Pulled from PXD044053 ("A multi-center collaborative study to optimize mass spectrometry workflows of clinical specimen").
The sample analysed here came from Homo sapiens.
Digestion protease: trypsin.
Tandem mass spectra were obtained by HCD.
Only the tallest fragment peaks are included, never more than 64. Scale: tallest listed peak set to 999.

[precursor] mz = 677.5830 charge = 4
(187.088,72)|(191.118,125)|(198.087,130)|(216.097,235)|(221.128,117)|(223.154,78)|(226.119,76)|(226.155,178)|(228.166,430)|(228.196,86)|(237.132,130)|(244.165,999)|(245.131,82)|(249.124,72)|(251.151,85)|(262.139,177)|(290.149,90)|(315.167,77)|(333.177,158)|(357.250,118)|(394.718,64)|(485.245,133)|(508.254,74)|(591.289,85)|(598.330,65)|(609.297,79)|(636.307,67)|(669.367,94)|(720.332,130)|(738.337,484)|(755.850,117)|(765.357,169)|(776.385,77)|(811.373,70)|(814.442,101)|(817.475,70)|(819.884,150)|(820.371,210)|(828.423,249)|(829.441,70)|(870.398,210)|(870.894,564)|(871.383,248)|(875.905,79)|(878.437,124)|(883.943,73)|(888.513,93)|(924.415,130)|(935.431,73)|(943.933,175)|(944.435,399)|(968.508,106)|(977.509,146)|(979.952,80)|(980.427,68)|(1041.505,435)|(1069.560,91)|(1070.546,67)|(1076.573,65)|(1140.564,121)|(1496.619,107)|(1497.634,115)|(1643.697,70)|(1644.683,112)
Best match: HIQETEWQSQEGK(+57.02)TGLEAISNHK
Conf.: favoured, 65%
Next best: HIQETEWQSQE(+57.02)GKTGLEAISNHK, outside chance, 5%
Same sequence; the site is what is uncertain.
Peaks accounted for for the leading candidate:
(187.088,72) [unknown]|(191.118,125) [unknown]|(198.087,130) [unknown]|(216.097,235) [unknown]|(221.128,117) [unknown]|(223.154,78) [a2+]|(226.119,76) [unknown]|(226.155,178) [unknown]|(228.166,430) [unknown]|(228.196,86) [unknown]|(237.132,130) [unknown]|(244.165,999) [unknown]|(245.131,82) [unknown]|(249.124,72) [unknown]|(251.151,85) [b2+]|(262.139,177) [unknown]|(290.149,90) [unknown]|(315.167,77) [internal ISN]|(333.177,158) [unknown]|(357.250,118) [unknown]|(394.718,64) [unknown]|(485.245,133) [y4+]|(508.254,74) [b4+]|(591.289,85) [b5-H2O+]|(598.330,65) [y5+]|(609.297,79) [b5+]|(636.307,67) [unknown]|(669.367,94) [y6+]|(720.332,130) [b6-H2O+]|(738.337,484) [b6+]|(755.850,117) [unknown]|(765.357,169) [unknown]|(776.385,77) [y14-NH3++]|(811.373,70) [b13-NH3++]|(814.442,101) [unknown]|(817.475,70) [unknown]|(819.884,150) [b13++]|(820.371,210) [unknown]|(828.423,249) [y15++]|(829.441,70) [unknown]|(870.398,210) [b14++]|(870.894,564) [unknown]|(871.383,248) [unknown]|(875.905,79) [unknown]|(878.437,124) [unknown]|(883.943,73) [y16-NH3++]|(888.513,93) [unknown]|(924.415,130) [b7+]|(935.431,73) [unknown]|(943.933,175) [unknown]|(944.435,399) [unknown]|(968.508,106) [y9+]|(977.509,146) [unknown]|(979.952,80) [unknown]|(980.427,68) [unknown]|(1041.505,435) [y18-NH3++]|(1069.560,91) [y10+]|(1070.546,67) [unknown]|(1076.573,65) [unknown]|(1140.564,121) [unknown]|(1496.619,107) [unknown]|(1497.634,115) [unknown]|(1643.697,70) [unknown]|(1644.683,112) [unknown]